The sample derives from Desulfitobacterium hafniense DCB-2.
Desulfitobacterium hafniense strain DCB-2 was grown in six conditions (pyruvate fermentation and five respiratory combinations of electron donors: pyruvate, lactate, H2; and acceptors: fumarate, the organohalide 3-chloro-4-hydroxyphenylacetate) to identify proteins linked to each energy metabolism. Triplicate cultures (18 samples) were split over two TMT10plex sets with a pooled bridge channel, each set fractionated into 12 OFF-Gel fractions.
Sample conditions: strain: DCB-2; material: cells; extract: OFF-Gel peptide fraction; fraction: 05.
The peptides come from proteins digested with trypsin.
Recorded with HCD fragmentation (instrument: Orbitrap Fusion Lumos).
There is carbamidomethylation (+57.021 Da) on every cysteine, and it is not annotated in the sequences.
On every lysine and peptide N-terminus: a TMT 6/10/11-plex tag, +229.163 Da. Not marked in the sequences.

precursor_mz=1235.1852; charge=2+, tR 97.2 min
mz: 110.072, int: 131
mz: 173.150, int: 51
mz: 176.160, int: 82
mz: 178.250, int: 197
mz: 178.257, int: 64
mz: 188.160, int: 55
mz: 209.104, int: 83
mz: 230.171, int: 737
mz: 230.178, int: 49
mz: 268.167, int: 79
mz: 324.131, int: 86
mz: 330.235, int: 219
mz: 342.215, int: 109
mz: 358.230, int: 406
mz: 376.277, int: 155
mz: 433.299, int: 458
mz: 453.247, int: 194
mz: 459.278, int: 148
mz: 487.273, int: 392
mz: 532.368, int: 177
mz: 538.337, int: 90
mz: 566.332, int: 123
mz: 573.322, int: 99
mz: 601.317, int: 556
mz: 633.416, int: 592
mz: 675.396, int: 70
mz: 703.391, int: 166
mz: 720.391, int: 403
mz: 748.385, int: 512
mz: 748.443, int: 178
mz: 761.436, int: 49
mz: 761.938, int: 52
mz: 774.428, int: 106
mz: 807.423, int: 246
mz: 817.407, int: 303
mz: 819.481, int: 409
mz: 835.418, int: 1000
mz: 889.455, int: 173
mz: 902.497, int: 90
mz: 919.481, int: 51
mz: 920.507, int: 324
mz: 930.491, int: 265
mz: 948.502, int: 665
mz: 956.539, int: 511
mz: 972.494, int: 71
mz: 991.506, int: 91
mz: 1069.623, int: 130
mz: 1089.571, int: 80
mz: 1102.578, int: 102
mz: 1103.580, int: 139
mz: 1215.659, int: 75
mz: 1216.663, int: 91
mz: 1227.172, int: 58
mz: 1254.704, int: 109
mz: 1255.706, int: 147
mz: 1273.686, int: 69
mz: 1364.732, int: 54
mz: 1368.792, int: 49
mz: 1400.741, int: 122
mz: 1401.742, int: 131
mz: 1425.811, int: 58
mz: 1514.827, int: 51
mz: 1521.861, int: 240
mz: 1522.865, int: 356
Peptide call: QENFSLPGLGQIHADTVGK (confidence 0.99)
Modified residues: only the fixed ones
Chemical formula: C104[13C]8H179N27[15N]2O33
Precursor mass error: +5.2 ppm
Protein: Hydrogenase (NiFe) small subunit HydA (Dhaf_2743, B8FWF7)
Taxon: Desulfitobacterium hafniense
Order not shown by the fragments: P7-G8, G10-Q11
Peak identities:
mz: 110.072, int: 131 "immonium H"
mz: 173.150, int: 51 "?"
mz: 176.160, int: 82 "?"
mz: 178.250, int: 197 "?"
mz: 178.257, int: 64 "?"
mz: 188.160, int: 55 "?"
mz: 209.104, int: 83 "internal HA"
mz: 230.171, int: 737 "cleaved tag"
mz: 230.178, int: 49 "?"
mz: 268.167, int: 79 "internal LPG"
mz: 324.131, int: 86 "internal HAD"
mz: 330.235, int: 219 "a(1)"
mz: 342.215, int: 109 "?"
mz: 358.230, int: 406 "b(1)"
mz: 376.277, int: 155 "y(1)"
mz: 433.299, int: 458 "y(2)"
mz: 453.247, int: 194 "internal PGLGQ"
mz: 459.278, int: 148 "a(2)"
mz: 487.273, int: 392 "b(2)"
mz: 532.368, int: 177 "y(3)"
mz: 538.337, int: 90 "?"
mz: 566.332, int: 123 "internal PGLGQI"
mz: 573.322, int: 99 "a(3)"
mz: 601.317, int: 556 "b(3)"
mz: 633.416, int: 592 "y(4)"
mz: 675.396, int: 70 "y(11)-H2O(2+)"
mz: 703.391, int: 166 "?"
mz: 720.391, int: 403 "a(4)"
mz: 748.385, int: 512 "b(4)"
mz: 748.443, int: 178 "y(5)"
mz: 761.436, int: 49 "y(13)(2+)"
mz: 761.938, int: 52 "y(13)(2+) iso1"
mz: 774.428, int: 106 "?"
mz: 807.423, int: 246 "a(5)"
mz: 817.407, int: 303 "b(5)-H2O"
mz: 819.481, int: 409 "y(6)"
mz: 835.418, int: 1000 "b(5)"
mz: 889.455, int: 173 "?"
mz: 902.497, int: 90 "?"
mz: 919.481, int: 51 "?"
mz: 920.507, int: 324 "a(6)"
mz: 930.491, int: 265 "b(6)-H2O"
mz: 948.502, int: 665 "b(6)"
mz: 956.539, int: 511 "y(7)"
mz: 972.494, int: 71 "?"
mz: 991.506, int: 91 "?"
mz: 1069.623, int: 130 "y(8)"
mz: 1089.571, int: 80 "?"
mz: 1102.578, int: 102 "b(8)"
mz: 1103.580, int: 139 "b(8) iso1"
mz: 1215.659, int: 75 "b(9)"
mz: 1216.663, int: 91 "b(9) iso1"
mz: 1227.172, int: 58 "?"
mz: 1254.704, int: 109 "y(10)"
mz: 1255.706, int: 147 "y(10) iso1"
mz: 1273.686, int: 69 "?"
mz: 1364.732, int: 54 "?"
mz: 1368.792, int: 49 "?"
mz: 1400.741, int: 122 "b(11)"
mz: 1401.742, int: 131 "b(11) iso1"
mz: 1425.811, int: 58 "?"
mz: 1514.827, int: 51 "?"
mz: 1521.861, int: 240 "y(13)"
mz: 1522.865, int: 356 "y(13) iso1"